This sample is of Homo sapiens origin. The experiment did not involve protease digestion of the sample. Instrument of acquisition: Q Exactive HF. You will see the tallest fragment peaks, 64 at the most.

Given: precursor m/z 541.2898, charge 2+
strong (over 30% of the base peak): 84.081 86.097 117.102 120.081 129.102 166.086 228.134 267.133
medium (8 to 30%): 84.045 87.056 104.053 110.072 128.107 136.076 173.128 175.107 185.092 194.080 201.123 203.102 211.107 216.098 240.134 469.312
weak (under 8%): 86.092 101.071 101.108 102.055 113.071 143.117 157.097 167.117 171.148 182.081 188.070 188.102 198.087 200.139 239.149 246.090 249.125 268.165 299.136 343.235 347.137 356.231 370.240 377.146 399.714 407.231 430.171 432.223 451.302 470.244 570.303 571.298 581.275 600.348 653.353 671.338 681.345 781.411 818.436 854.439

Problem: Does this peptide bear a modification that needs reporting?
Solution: No, none.

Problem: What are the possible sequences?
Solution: VQKLMNTTF
Estimated confidence: 99%

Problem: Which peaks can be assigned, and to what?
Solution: immonium Q-NH3 84.045; immonium K-NH3 84.081; immonium L/I 86.097; immonium N 87.056; immonium Q 101.071; immonium K 101.108; immonium M 104.053; immonium F 120.081; y1 166.086; internal TT-CO 175.107; internal TT-H2O 185.092; internal NT-CO 188.102; internal NT-H2O 198.087; a2 200.139; internal TT 203.102; b2-NH3 211.107; internal NT 216.098; b2 228.134; internal MN 246.090; y2-H2O 249.125; y2 267.133; internal MNT 347.137; b3 356.231; b7-NH3++ 399.714; b4-H2O 451.302; b4 469.312; b5 600.348; y7 854.439

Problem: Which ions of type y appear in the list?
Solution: y1, y2 and y7.